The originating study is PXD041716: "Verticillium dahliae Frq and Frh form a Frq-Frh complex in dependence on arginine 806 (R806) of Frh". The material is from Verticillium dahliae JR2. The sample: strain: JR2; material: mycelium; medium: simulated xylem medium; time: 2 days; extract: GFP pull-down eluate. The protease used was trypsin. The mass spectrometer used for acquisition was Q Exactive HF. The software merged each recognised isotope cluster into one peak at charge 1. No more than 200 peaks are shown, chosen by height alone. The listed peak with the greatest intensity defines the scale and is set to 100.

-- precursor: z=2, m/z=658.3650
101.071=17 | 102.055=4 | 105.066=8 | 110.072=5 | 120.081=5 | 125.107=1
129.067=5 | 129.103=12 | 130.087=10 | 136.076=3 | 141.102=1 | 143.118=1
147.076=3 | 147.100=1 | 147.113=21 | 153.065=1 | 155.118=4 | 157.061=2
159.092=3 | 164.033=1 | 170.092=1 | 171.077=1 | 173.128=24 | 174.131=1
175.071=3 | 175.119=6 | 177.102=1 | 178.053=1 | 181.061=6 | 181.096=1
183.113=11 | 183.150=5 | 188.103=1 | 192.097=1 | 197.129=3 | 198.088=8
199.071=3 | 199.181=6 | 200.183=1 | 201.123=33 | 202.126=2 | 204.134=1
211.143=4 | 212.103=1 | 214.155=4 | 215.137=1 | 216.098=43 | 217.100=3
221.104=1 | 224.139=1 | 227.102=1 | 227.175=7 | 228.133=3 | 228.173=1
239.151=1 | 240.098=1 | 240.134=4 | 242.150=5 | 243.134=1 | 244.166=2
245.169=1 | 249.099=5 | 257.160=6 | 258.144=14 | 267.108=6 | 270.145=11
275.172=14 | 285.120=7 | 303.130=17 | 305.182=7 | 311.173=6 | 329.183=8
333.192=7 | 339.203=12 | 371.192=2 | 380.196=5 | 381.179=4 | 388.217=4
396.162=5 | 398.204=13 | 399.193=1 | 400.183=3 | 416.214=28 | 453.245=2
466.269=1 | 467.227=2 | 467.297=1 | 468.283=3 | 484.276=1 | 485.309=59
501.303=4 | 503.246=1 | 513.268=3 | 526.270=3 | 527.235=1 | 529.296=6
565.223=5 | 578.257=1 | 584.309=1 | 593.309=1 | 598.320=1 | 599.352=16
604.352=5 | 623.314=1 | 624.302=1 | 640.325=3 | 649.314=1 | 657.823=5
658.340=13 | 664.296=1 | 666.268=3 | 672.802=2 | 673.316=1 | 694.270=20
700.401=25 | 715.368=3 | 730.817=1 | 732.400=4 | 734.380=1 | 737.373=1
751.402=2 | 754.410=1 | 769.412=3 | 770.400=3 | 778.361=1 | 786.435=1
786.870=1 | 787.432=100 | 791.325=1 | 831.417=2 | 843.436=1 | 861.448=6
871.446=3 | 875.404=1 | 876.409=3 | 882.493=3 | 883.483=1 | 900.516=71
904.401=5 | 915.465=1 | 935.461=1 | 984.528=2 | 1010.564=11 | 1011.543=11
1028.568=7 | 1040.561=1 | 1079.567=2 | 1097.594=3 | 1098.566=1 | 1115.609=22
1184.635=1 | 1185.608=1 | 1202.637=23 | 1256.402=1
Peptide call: ISSQLSTNPLQK
Assignment confidence: 99%
PTMs: none
Molecular formula: C56H98N16O20
Calculated mass: 1314.7143 Da
Precursor mass error: +0.8 ppm
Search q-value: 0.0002
Protein: Frequency clock protein (BJF96_g4188, A0AA44WK64)
Location: 717-728
Species: Verticillium dahliae
Precursor neutral mass: 1314.715 Da
Order not shown by the fragments: P9-L10
Assigned peaks: 101.071 = immonium Q, 129.103 = y1-H2O+, 130.087 = y1-NH3+, 147.076 = internal-SS-CO, 147.113 = y1+, 157.061 = internal-SS-H2O, 173.128 = a2+, 174.131 = a2+ isotope, 175.071 = internal-SS, 183.113 = b2-H2O+, 183.150 = internal-PL-CO, 188.103 = internal-SQ-CO, 198.088 = internal-SQ-H2O, 201.123 = b2+, 202.126 = b2+ isotope, 211.143 = internal-PL, 212.103 = internal-NP, 214.155 = internal-QL-CO, 216.098 = internal-SQ, 217.100 = internal-SQ isotope, 242.150 = internal-QL, 257.160 = y2-H2O+, 258.144 = y2-NH3+, 270.145 = b3-H2O+, 275.172 = y2+, 285.120 = internal-SSQ-H2O, 303.130 = internal-SSQ, 311.173 = internal-SQL-H2O, 329.183 = internal-SQL, 339.203 = internal-PLQ, 388.217 = a4+, 398.204 = b4-H2O+, 400.183 = internal-STNP, 416.214 = b4+, 453.245 = internal-NPLQ, 467.297 = y4-H2O+, 468.283 = y4-NH3+, 485.309 = y4+, 501.303 = a5+, 529.296 = b5+, 593.309 = y11-NH3++, 598.320 = b6-H2O+, 599.352 = y5+, 700.401 = y6+, 770.400 = y7-NH3+, 787.432 = y7+, 831.417 = b8+, 883.483 = y8-NH3+, 900.516 = y8+, 1010.564 = y9-H2O+, 1011.543 = y9-NH3+, 1028.568 = y9+, 1097.594 = y10-H2O+, 1115.609 = y10+, 1184.635 = y11-H2O+, 1185.608 = y11-NH3+, 1202.637 = y11+